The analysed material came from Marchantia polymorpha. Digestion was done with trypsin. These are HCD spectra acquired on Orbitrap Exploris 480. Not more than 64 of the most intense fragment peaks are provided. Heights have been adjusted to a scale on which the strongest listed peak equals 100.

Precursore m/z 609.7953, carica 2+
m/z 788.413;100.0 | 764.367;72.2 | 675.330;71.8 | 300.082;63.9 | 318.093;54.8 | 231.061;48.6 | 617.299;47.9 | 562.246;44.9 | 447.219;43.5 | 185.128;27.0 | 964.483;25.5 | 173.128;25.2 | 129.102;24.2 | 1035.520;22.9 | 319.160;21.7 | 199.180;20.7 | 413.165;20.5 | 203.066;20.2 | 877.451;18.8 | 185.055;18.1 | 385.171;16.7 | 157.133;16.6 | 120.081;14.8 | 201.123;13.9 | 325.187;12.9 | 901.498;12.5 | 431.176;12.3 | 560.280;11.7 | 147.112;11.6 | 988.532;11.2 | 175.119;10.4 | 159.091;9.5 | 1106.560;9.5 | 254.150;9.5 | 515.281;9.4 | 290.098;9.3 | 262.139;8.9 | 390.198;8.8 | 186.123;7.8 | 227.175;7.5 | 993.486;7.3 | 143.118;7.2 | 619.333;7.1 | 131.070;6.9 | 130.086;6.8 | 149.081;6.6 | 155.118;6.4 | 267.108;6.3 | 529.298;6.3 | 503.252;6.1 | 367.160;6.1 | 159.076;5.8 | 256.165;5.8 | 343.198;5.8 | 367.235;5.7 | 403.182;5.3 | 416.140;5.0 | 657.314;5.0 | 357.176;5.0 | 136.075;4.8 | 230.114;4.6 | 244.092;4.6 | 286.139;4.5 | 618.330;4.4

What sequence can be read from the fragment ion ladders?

Precursor: m/z 609.7953; charge: 2+; neutral mass: 1217.576 Da.

y fragments, read from the C-terminus, starting with one water and one proton (19.018):
y1 147.112: +128.094 = K
y2 262.139: +115.027 = D
y3 319.160: +57.021 = G
y4 390.198: +71.038 = A
y5 447.219: +57.021 = G
y6 562.246: +115.027 = D
y7 675.330: +113.084 = L/I
y8 788.413: +113.083 = L/I
y9 901.498: +113.085 = L/I
y10 988.532: +87.034 = S
Difference between MH+ and the last y ion: 230.05 = maybe D + D

The b series is read from the N-terminus and starts from a proton (1.007):
b2 231.061: +230.054 = maybe D + D
b3 318.093: +87.032 = S
b4 431.176: +113.083 = L/I

Partial sequence: [gap 230.054]SLLLDGAGDK. Any L could be I.

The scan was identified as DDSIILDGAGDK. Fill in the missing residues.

DD weighs 230.054, for the gap of 230.054.
Its calculated mass is 1217.578 Da, and the precursor gives 1217.576.

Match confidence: 0.99
Matched peaks:
129.102  y1-H2O
130.086  y1-NH3
147.112  y1
173.128  int SI-CO
199.180  int II-CO
201.123  int SI
203.066  a2
227.175  int II
231.061  b2
244.092  int DGA
262.139  y2
286.139  int LDG
290.098  a3
300.082  b3-H2O
318.093  b3
319.160  y3
357.176  int LDGA
390.198  y4
403.182  a4
413.165  b4-H2O
431.176  b4
447.219  y5
562.246  y6
657.314  y7-H2O
675.330  y7
788.413  y8
901.498  y9
988.532  y10
Likely interfering peptide: LAASLFGGPSGSR [z=2] - y1 175.119, b2 185.128, b3 256.165, b4 343.198, y6 560.280, y7 617.299, y8 764.367, y9 877.451, y10 964.483, y11 1035.520, y12 1106.560